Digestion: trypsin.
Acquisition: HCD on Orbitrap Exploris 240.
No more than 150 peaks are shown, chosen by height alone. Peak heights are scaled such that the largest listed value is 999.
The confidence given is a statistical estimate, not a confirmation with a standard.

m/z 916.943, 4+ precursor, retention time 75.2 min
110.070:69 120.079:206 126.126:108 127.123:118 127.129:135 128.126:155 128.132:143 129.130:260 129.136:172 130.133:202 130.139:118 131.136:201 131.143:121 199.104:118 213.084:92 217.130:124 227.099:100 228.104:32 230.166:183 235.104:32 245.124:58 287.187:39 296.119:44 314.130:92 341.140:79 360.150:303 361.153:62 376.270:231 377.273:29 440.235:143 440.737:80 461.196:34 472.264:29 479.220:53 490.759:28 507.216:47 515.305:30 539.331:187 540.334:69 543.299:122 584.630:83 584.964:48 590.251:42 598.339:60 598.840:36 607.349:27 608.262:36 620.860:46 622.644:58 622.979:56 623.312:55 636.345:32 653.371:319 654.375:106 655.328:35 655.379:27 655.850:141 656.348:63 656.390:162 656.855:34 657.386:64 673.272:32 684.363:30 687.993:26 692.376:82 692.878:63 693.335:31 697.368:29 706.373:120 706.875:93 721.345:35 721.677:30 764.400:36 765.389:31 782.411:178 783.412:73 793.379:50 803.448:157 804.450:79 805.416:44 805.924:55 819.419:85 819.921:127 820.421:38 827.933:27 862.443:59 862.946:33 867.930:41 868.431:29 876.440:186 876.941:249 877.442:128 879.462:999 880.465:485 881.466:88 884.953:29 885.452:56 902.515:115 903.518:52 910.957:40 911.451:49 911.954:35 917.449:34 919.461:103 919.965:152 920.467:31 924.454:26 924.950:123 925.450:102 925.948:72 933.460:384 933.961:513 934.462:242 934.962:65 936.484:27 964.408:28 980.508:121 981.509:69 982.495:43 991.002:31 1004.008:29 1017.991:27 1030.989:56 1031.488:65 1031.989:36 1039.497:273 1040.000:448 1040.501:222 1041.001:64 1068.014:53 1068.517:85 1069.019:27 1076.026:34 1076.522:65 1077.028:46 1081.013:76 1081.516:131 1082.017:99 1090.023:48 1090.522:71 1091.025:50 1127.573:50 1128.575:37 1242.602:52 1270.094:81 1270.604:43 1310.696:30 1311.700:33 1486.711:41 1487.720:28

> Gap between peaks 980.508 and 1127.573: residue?
That is a gap of 147.065, so it matches phenylalanine (F) (residue mass 147.068).

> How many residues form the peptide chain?
29 residues.

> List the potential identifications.
[TMT6plex]-GAGGALFVHRDTPENNPDTPFDFTPENYK[TMT6plex]
Conf.: 99%

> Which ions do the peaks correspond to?
879.46 [y5], 933.96 [b16++ iso1], 880.47 [y5 iso1], 1040.00 [b18++ iso1], 933.46 [b16++], 653.37 [y3], 360.15 [internal PFD], 1039.50 [b18++], 129.13 [reporter], 876.94 [b15++ iso1], 934.46 [b16++ iso2], 376.27 [y1], 1040.50 [b18++ iso2], 120.08 [immonium F], 130.13 [reporter], 131.14 [reporter], 539.33 [y2], 876.44 [b15++], 230.17 [tag ion], 782.41 [y4], 129.14 [reporter], 803.45 [b7], 128.13 [reporter], 128.13 [reporter], 440.24 [y5++], 655.85 [b11++], 127.13 [reporter], 1081.52 [b19-NH3++], 877.44 [b15++ iso2], 819.92 [b14++ iso1], 217.13 [internal PF-CO], 924.95 [b16-NH3++], 543.30 [b5], 131.14 [reporter], 980.51 [y6], 706.37 [b12++], 127.12 [reporter], 130.14 [reporter], 199.10 [internal TP], 902.52 [b8], 126.13 [reporter], 654.38 [y3 iso1], 925.45 [b16-NH3++ iso1], 227.10 [internal PE], 1082.02 [b19-NH3++ iso1], 706.88 [b12++ iso1], 213.08 [internal PD], 314.13 [internal DTP], 881.47 [y5 iso2], 819.42 [b14++], 584.63 [b15+++], 440.74 [y5++ iso1], 804.45 [b7 iso1], 341.14 [internal PEN], 1081.01 [b19-H2O++], 783.41 [y4 iso1], 925.95 [b16-NH3++ iso2], 1090.52 [b19++ iso1], 540.33 [y2 iso1], 110.07 [immonium H], 981.51 [y6 iso1], 1031.49 [b18-NH3++ iso1], 934.96 [b16++ iso3], 1041.00 [b18++ iso3], 656.35 [b11++ iso1], 361.15 [internal PFD iso1], 598.34 [b10++], 862.44 [y5-NH3], 622.64 [b16+++], 245.12 [internal PF], 622.98 [b16+++ iso1], 1030.99 [b18-NH3++], 623.31 [b16+++ iso2], 1242.60 [y8], 903.52 [b8 iso1], 1127.57 [y7], 1091.03 [b19++ iso2], 584.96 [b15+++ iso1], 1090.02 [b19++], 507.22 [internal PFDF], 296.12 [internal DTP-H2O], 867.93 [b15-NH3++], 1486.71 [y10], 287.19 [b1], 820.42 [b14++ iso2], 1128.58 [y7 iso1], 1031.99 [b18-NH3++ iso2], 598.84 [b10++ iso1], 764.40 [y4-H2O], 608.26 [internal PFDFT], 656.86 [b11++ iso2], 461.20 [internal DTPF], 1311.70 [b11 iso1], 636.35 [y3-NH3], 228.10 [internal PE iso1], 673.27 [internal PDTPFD], 693.34 [b18+++], 765.39 [y4-NH3], 515.31 [a5], 1310.70 [b11], 472.26 [b4], 868.43 [b15-NH3++ iso1], 697.37 [b12-H2O++], 377.27 [y1 iso1], 490.76 [y6++], 1487.72 [y10 iso1], 655.38 [y3 iso2], 924.45 [b16-H2O++]

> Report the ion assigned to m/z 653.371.
Peak at m/z 653.371, assigned y3: the last 3 residues (NYK), charge 1+.